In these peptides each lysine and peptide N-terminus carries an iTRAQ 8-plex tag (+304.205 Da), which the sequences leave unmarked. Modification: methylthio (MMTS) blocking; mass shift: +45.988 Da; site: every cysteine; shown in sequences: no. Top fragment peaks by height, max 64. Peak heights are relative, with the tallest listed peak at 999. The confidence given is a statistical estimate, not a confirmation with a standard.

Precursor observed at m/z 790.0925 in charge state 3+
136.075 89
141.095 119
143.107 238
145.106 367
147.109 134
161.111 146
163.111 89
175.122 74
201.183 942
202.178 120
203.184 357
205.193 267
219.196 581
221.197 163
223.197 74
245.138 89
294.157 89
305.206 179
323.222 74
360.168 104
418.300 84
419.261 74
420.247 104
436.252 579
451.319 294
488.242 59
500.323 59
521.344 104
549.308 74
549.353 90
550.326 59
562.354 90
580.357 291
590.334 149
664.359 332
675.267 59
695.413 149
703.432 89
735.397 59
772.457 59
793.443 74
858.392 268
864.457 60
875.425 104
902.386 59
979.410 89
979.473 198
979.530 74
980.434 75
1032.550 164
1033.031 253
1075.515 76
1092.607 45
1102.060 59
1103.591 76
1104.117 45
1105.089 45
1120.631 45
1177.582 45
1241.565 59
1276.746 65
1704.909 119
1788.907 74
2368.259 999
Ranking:
1) MLDAEDIVGTARPDEK	very high
PTMs: only the fixed ones
Chemical formula: C87[13C]14H170N26[15N]2O34S
Monoisotopic mass: 2367.2565 Da
Mass error: -0.4 ppm
Protein's organism: Homo sapiens
Precursor neutral mass: 2367.256 Da
Order taken from the database: L2-D3, I7-G9, T10-D14
Marked peaks: 436.252 b1; 451.319 y1; 521.344 a2; 562.354 y2-H2O; 580.357 y2; 664.359 b3; 695.413 y10^2; 735.397 b4; 864.457 b5; 979.473 b6; 1103.591 y7-NH3; 1120.631 y7; 1704.909 y13; 1788.907 b14; 2368.259 precursor

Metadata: The sample was taken from Homo sapiens. The sample: strain: Calu-3; material: cells. For digestion, trypsin was used. MS used: TripleTOF 5600.